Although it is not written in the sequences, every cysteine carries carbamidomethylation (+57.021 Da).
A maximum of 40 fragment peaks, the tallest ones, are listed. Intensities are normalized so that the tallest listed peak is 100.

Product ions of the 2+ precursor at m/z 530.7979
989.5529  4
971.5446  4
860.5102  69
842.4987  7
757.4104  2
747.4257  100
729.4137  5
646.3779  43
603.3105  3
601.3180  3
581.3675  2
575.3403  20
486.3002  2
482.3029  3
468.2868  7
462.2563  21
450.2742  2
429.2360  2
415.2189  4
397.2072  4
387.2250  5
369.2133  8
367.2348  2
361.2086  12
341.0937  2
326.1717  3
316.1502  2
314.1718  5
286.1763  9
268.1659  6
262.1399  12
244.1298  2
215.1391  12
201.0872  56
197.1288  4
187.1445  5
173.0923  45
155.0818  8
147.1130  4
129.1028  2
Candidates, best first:
#1 AEITALTVDK, 99%
Modifications: none | Formula: C46H81N11O17 | Monoisotopic mass: 1059.5812 Da | Intensity explained: 90% | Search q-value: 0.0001 | Protein match: Uncharacterized protein LOC113505135 (LOC113505135, A0A7E5WSA1) | Residues: 440-449 | Protein's organism: Trichoplusia ni | Precursor neutral mass: 1059.581 Da | Residues whose order the peaks leave open: none
Interpreted peaks: [(129.10, "y1-H2O"), (147.11, "y1"), (173.09, "a2"), (187.14, "internal IT-CO"), (197.13, "internal IT-H2O"), (201.09, "b2"), (215.14, "internal IT"), (244.13, "y2-H2O"), (262.14, "y2"), (286.18, "a3"), (314.17, "b3"), (316.15, "internal TVD"), (361.21, "y3"), (387.23, "a4"), (397.21, "b4-H2O"), (415.22, "b4"), (429.24, "internal LTVD"), (462.26, "y4"), (575.34, "y5"), (646.38, "y6"), (729.41, "y7-H2O"), (747.43, "y7"), (842.50, "y8-H2O"), (860.51, "y8"), (971.54, "y9-H2O"), (989.55, "y9")]

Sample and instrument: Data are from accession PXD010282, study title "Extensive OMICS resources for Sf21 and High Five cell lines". The study's record names Spodoptera frugiperda and Trichoplusia ni. Recorded for this sample: strain: High Five; material: cells; extract: tryptic peptides, high pH reversed-phase prefractionated; method: MaxQuant Andromeda peak list, HCD FTMS. Protein cleavage by trypsin. The software merged each recognised isotope cluster into one peak at charge 1.